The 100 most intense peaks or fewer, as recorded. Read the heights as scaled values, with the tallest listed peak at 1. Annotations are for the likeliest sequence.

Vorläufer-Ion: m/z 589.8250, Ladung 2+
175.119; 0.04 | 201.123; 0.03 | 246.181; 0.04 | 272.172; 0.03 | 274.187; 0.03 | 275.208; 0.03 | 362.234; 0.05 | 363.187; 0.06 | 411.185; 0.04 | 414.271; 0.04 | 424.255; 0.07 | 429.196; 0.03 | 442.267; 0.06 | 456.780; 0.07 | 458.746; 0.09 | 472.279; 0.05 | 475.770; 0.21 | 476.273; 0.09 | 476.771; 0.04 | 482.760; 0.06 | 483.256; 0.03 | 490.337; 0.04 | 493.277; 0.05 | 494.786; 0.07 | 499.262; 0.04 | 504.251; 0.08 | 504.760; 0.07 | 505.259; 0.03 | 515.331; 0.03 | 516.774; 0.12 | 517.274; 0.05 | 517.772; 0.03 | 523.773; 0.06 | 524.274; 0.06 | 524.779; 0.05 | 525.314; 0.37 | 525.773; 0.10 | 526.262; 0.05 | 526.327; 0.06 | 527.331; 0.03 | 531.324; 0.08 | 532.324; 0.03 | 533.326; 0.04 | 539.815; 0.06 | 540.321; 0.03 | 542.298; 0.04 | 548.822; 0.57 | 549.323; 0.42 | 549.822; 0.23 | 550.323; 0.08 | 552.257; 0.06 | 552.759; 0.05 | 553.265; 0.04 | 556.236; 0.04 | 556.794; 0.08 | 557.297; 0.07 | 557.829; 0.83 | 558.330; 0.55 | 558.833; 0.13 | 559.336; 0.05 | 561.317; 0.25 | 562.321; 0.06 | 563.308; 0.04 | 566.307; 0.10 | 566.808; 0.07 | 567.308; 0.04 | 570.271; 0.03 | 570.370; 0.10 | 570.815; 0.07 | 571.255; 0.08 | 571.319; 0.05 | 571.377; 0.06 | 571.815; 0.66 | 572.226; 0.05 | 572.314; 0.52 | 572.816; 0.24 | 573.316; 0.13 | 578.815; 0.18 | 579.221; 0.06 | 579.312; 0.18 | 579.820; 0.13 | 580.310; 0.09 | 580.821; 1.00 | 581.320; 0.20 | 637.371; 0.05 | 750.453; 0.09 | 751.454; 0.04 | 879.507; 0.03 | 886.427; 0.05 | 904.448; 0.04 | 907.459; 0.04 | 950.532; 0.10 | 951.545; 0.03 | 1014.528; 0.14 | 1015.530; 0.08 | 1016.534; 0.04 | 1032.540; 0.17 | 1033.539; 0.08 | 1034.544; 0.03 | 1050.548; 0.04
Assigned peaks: 275.208 y2 +KK | 362.234 y3 +S | 490.337 y4 +K | 637.371 y5 +M[+15.9949] | 750.453 y6 +I | 879.507 y7 +E | 950.532 y8 +A | 475.770 y8²⁺ | 525.314 y9²⁺ +V | 429.196 b4 | 904.448 b8 | 1032.540 b9 +K | 516.774 b9²⁺ | 411.185 b4-H2O | 524.274 b5-H2O | 886.427 b8-H2O | 1014.528 b9-H2O | 201.123 a2 | 557.829 precursor-CH4SO²⁺ | 580.821 precursor-H2O²⁺ | 476.273 y8²⁺ isotope | 476.771 y8²⁺ 2nd isotope | 517.274 b9²⁺ isotope | 517.772 b9²⁺ 2nd isotope | 558.330 precursor-CH4SO²⁺ isotope | 558.833 precursor-CH4SO²⁺ 2nd isotope | 559.336 precursor-CH4SO²⁺ 3rd isotope | 581.320 precursor-H2O²⁺ isotope | 751.454 y6 isotope | 1015.530 b9-H2O isotope | 1016.534 b9-H2O 2nd isotope | 1033.539 b9 isotope | 1034.544 b9 2nd isotope
Assignment: EVAEIM[+15.9949]KSKK (confidence 99%)
Modified residues: oxidation on M6
Elemental formula: C50H91N13O17S
Theoretical neutral mass: 1177.6377 Da
Error: -1.9 ppm
Bond coverage: 9 of 9
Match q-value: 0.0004
Residues the ladder does not order: none

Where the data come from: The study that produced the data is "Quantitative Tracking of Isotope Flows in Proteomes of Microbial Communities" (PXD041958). The sample: organism: acid mine drainage microbial community; material: biofilm; time: time point 0; setting: laboratory bioreactor, 40 °C, aerobic. Proteolytic enzyme: trypsin. Fragmentation: CID; instrument: LTQ Orbitrap Velos.